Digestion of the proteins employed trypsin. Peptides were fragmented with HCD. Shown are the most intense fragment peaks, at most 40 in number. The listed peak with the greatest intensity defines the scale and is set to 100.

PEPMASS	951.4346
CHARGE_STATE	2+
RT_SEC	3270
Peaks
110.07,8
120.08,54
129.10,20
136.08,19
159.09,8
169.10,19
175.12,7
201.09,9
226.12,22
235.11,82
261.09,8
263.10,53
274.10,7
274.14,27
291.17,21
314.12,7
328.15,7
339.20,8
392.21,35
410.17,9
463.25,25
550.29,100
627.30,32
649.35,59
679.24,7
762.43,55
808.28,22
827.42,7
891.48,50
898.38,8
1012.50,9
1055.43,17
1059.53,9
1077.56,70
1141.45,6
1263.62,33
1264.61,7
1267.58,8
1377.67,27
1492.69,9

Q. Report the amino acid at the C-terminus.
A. Lysine (K).

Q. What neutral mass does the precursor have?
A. By the relation M = (m/z − 1.00728) × 2, M is 1900.855 Da.

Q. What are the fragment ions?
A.
imm(F) 120.08
y1-H2O+ 129.10
imm(W) 159.09
a2+ 235.11
b2+ 263.10
y3-NH3+ 274.14
y3+ 291.17
y4+ 392.21
b3+ 410.17
y5+ 463.25
y6+ 550.29
y7+ 649.35
b6-NH3+ 679.24
y8+ 762.43
b7-NH3+ 808.28
y9+ 891.48
y10+ 1077.56
y12+ 1263.62
y13+ 1377.67
y14+ 1492.69

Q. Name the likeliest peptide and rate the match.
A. DFFDNGEWEIVSATGSK (confidence 0.99)

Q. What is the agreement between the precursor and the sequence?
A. Theoretical m/z 951.4312; mass error +3.5 ppm.

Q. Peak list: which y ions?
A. y3, y4, y5, y6, y7, y8, y9, y10, y12, y13 and y14.

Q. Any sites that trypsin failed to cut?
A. No site was missed.